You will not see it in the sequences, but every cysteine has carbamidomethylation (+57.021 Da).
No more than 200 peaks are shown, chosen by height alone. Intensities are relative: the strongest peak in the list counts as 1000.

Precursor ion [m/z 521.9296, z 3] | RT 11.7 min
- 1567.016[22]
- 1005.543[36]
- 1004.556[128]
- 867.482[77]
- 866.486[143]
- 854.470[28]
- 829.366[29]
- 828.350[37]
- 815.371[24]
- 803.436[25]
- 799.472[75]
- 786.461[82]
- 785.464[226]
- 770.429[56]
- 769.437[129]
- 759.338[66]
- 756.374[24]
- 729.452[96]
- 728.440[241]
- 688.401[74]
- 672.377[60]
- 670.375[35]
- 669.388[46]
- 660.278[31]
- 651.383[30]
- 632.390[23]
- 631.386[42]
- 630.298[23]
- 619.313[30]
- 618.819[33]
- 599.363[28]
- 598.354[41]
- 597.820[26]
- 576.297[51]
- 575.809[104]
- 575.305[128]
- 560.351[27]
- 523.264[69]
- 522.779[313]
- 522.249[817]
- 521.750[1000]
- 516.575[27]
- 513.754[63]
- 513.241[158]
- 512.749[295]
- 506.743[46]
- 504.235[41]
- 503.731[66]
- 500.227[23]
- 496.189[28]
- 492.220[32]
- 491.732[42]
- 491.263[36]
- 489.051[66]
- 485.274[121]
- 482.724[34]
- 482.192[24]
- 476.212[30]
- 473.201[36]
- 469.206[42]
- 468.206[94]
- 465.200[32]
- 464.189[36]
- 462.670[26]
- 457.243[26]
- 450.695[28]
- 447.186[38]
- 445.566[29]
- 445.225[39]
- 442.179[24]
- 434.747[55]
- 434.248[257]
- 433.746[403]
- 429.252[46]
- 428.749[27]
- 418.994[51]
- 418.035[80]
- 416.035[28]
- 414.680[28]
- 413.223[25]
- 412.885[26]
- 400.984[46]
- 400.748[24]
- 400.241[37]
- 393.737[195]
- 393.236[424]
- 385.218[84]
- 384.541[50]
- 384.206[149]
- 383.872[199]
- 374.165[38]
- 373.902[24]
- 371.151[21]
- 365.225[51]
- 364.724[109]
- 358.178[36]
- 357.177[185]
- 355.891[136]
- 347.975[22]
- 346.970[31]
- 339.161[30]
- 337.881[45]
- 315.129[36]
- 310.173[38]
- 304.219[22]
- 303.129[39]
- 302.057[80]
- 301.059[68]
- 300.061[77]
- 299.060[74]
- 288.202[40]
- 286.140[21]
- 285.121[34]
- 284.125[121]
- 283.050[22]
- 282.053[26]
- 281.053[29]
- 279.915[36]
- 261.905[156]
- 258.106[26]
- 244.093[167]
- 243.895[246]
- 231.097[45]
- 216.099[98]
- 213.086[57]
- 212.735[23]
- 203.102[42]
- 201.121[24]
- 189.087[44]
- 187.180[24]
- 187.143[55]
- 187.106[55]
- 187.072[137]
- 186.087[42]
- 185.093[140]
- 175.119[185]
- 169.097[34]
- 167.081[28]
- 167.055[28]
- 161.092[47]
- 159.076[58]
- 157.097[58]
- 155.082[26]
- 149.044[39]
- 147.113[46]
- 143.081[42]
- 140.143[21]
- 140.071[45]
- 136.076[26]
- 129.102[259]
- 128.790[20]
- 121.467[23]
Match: ETPSPADPPGGASKPR (confidence 99%)
Theoretical neutral mass: 1562.7689 Da | Explained intensity: 15% | Cleavages seen: 8 of 15 | Measured neutral mass: 1562.767 Da
Labelled peaks: 433.746 y9^2, 434.248 y9^2 isotope, 175.119 y1, 866.486 y9, 769.437 y8, 575.305 y12^2, 575.809 y12^2 isotope, 385.218 y8^2, 867.482 y9 isotope, 672.377 y7, 213.086 b2-18, 434.747 y9^2 2nd isotope, 231.097 b2, 203.102 a2, 491.263 y10^2, 618.819 y13^2, 412.885 y13^3, 413.223 y13^3 isotope

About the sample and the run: Cleaved with trypsin. Precursors were fragmented using HCD; instrument: LTQ Orbitrap Elite.